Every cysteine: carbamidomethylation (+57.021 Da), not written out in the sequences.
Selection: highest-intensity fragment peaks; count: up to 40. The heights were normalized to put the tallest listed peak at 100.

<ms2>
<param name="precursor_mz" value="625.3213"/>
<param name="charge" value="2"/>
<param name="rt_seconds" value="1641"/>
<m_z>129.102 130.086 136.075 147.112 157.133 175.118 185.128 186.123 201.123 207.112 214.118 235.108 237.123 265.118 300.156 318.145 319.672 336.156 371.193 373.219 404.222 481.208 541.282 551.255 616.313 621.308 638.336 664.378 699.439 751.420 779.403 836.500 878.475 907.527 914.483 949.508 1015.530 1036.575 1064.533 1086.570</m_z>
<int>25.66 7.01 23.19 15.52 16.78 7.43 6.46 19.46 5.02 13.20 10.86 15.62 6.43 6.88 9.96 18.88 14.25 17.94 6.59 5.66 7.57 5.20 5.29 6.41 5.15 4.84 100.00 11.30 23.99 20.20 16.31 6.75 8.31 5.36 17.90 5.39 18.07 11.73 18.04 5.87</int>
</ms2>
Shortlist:
  YATYLPHTAGR (secure)
Elemental formula: C57H84N16O16
Calculated mass: 1248.6251 Da
Precursor mass error: +2.3 ppm
Explained intensity: 56%
Cleavages seen: 8 of 10
Observed mass: 1248.628 Da
Fragment annotation:
Imm-Y: 136.075
y1: 175.118
a2: 207.112
b2: 235.108
internal TY-CO: 237.123
internal TY: 265.118
b3-H2O: 318.145
y6(2+): 319.672
b3: 336.156
y4: 404.222
b4-H2O: 481.208
y5: 541.282
precursor-H2O(2+): 616.313
y6-NH3: 621.308
y6: 638.336
y7: 751.420
y8: 914.483
y9: 1015.530
y10: 1086.570

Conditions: The sample: organism: Meandrina meandrites; material: coral nubbin (tissue with skeleton). Proteolysis was carried out with trypsin. Spectrometer: Orbitrap Fusion Lumos.